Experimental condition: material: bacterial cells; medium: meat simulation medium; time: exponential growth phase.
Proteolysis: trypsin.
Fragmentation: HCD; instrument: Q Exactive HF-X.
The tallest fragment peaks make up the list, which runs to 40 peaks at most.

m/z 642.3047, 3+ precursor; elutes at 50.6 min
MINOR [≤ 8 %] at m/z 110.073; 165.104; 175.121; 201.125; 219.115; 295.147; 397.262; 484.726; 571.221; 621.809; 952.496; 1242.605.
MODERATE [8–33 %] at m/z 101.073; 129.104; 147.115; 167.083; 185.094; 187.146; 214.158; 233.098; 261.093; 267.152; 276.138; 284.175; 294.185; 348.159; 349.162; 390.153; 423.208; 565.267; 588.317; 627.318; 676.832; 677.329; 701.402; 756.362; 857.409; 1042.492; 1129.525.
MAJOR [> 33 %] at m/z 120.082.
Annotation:
y1 147.115
y2 284.175
y3 397.262
y5 627.318
y6 756.362
y7 857.409
y9 1042.492
y10 1129.525
y10^2 565.267
y11 1242.605
y11^2 621.809
b2 261.093
y1-H2O 129.104
y2-NH3 267.152
y8-NH3^2 484.726
y12-H2O^2 676.832
y12-NH3^2 677.329
b3-H2O 390.153
a2 233.098
int(IS) 201.125
int(FQ) 276.138
int(FF) 295.147
int(FFQ) 423.208
imm(Q) 101.073
imm(H) 110.073
imm(F) 120.082
Match: EMFFQISGQTEDDLHK
Assignment confidence: secure
Next best: nothing close
Modifications: none | Precursor error: +13.0 ppm | Intensity explained: 74% | Bonds covered: 10 of 15 | Neutral mass: 1923.892 Da